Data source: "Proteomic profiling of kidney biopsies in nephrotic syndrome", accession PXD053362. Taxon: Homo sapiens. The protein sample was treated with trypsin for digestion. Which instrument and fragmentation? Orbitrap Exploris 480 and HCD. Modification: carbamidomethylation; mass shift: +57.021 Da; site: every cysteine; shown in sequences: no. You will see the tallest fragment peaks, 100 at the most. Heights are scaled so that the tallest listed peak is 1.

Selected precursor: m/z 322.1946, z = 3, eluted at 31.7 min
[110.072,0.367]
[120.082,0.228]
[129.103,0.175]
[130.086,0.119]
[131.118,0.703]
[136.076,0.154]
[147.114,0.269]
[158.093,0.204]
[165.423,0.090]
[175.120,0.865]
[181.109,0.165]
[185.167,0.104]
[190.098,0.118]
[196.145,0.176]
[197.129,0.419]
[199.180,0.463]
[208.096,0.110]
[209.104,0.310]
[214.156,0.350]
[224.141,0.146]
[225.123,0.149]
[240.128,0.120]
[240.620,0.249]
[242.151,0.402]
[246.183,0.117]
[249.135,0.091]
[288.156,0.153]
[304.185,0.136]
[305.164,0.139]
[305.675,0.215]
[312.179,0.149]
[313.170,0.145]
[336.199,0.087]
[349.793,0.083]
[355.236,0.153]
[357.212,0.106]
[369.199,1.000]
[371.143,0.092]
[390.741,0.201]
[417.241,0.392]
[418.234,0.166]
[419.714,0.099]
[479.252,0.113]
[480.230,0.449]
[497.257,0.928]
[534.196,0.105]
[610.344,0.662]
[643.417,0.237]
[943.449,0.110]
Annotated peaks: 175.120 y1; 312.179 y2; 369.199 y3; 497.257 y4; 249.135 y4(2+); 610.344 y5; 305.675 y5(2+); 242.151 b2; 355.236 b3; 158.093 y1-17; 479.252 y4-18; 480.230 y4-17; 240.620 y4-17(2+); 224.141 b2-18; 225.123 b2-17; 214.156 a2; 110.072 imm. H
Top hit: LQLLQGHR
Probability: 99%
Other possibilities: none found
Elemental formula: C42H73N15O11; Monoisotopic mass: 963.5614 Da; Precursor error: +0.6 ppm; Bonds covered: 6 of 7; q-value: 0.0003; Observed mass: 963.562 Da; Peptide ends: one end was not made by the enzyme; Order taken from the database: L1-Q2